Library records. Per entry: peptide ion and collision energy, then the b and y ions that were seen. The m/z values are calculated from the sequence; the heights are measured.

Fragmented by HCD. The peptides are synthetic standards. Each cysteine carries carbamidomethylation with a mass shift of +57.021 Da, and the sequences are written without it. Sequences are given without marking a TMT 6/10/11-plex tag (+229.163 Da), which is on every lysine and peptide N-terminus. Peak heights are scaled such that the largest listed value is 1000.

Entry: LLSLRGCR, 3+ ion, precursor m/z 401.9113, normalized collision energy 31
- 168.078(20) "y2(2+)"
- 175.119(430) "y1"
- 196.589(30) "y3(2+)"
- 274.640(60) "y4(2+)"
- 331.182(80) "y5(2+)"
- 335.150(60) "y2"
- 343.254(710) "b1"
- 374.698(70) "y6(2+)"
- 392.171(810) "y3"
- 406.781(270) "b5(2+)"
- 431.240(360) "y7(2+)"
- 435.292(80) "b6(2+)"
- 456.338(650) "b2"
- 515.307(280) "b7(2+)"
- 543.370(1000) "b3"
- 656.454(160) "b4"

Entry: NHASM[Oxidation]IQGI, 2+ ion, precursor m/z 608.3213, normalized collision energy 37
- 132.102(80) "y1"
- 189.123(60) "y2"
- 317.182(40) "y3"
- 320.174(530) "b4(2+)"
- 344.213(60) "b1"
- 393.692(1000) "b5(2+)"
- 450.234(190) "b6(2+)"
- 481.272(230) "b2"
- 514.263(90) "b7(2+)"
- 552.309(250) "b3"
- 639.341(210) "b4"
- 786.377(230) "b5"
- 899.461(80) "b6"

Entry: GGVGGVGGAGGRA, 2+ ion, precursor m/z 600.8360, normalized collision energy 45
- 287.192(140) "b1"
- 344.213(380) "b2"
- 443.282(220) "b3"
- 500.303(300) "b4"
- 545.279(150) "y7"
- 556.312(140) "b12(2+)"
- 557.324(1000) "b5"
- 656.393(300) "b6"
- 713.414(260) "b7"
- 758.390(240) "y10"
- 770.436(480) "b8"
- 841.473(120) "b9"
- 898.494(90) "b10"
- 955.516(170) "b11"

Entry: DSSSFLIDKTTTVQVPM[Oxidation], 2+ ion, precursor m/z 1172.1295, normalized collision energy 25
- 166.053(36) "y1"
- 263.106(1000) "y2"
- 345.197(107) "b1"
- 362.174(143) "y3"
- 490.233(71) "y4"
- 877.982(36) "b12(2+)"
- 927.517(71) "b13(2+)"
- 979.530(36) "b7"
- 991.546(250) "b14(2+)"
- 1041.080(571) "b15(2+)"
- 1094.557(107) "b8"

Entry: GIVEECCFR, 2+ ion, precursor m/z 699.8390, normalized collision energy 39
- 175.119(870) "y1"
- 287.192(720) "b1"
- 322.187(200) "y2"
- 400.276(840) "b2"
- 482.218(140) "y3"
- 499.344(880) "b3"
- 628.387(920) "b4"
- 642.249(700) "y4"
- 757.429(1000) "b5"
- 771.291(490) "y5"
- 900.334(260) "y6"
- 917.460(330) "b6"
- 999.402(360) "y7"
- 1077.491(210) "b7"
- 1112.486(140) "y8"

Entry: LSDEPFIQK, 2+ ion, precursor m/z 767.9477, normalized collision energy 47
- 343.254(350) "b1"
- 376.276(300) "y1"
- 430.286(190) "b2"
- 504.334(220) "y2"
- 545.313(1000) "b3"
- 617.418(100) "y3"
- 674.356(280) "b4"
- 764.487(20) "y4"
- 771.409(90) "b5"
- 861.540(60) "y5"
- 918.477(60) "b6"
- 990.582(10) "y6"